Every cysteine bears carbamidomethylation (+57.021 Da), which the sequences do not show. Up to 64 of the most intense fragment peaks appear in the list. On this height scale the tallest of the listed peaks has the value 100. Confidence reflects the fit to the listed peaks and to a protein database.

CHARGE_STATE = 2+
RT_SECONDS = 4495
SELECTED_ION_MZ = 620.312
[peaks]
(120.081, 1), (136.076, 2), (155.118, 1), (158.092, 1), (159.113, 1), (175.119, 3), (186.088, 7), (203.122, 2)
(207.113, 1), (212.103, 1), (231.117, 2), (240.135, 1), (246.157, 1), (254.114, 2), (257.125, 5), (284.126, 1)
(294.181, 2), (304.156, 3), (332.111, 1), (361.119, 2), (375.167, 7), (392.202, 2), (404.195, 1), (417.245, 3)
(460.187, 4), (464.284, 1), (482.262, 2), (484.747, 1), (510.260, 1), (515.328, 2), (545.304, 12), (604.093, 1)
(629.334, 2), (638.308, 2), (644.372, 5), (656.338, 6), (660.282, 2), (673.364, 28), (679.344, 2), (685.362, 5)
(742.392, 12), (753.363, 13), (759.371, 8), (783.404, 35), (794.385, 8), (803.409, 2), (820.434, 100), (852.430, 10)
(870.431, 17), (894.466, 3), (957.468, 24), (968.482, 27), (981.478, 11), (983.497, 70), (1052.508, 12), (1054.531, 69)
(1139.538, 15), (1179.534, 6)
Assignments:
175.119: y1 +R
417.245: y3 +LE
545.304: y4 +Q
673.364: y5 +Q
820.434: y6 +F
983.497: y7 +Y
1054.531: y8 +A
186.088: b2 +AN
257.125: b3 +A
656.338: y5-NH3
803.409: y6-NH3
158.092: a2
404.195: int(FQQ)
120.081: imm F
136.076: imm Y
Assignment: ANAYFQQLER
Confidence: 0.99
Not ruled out: none
Modified residues: none; Molecular formula: C55H82N16O17; Calculated monoisotopic mass: 1238.6044 Da; Share of listed intensity explained: 54%; Taxon: Toxoplasma gondii; Measured neutral mass: 1238.609 Da; Order not shown by the fragments: A1-N2, L8-E9
Likely also present: VSPSSPGFSFTK, 2+, precursor 620.82. Ions: y4 482.262, y5 629.334, b8 759.371, y7 783.404, y8 870.431, y9 957.468

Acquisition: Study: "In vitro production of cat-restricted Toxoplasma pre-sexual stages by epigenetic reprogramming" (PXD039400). Species listed for the study: Homo sapiens and Toxoplasma gondii RH. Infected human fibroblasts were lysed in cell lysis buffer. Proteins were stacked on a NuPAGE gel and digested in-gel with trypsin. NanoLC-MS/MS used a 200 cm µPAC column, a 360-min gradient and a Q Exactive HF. enzyme=trypsin. The spectra were recorded on Q Exactive HF.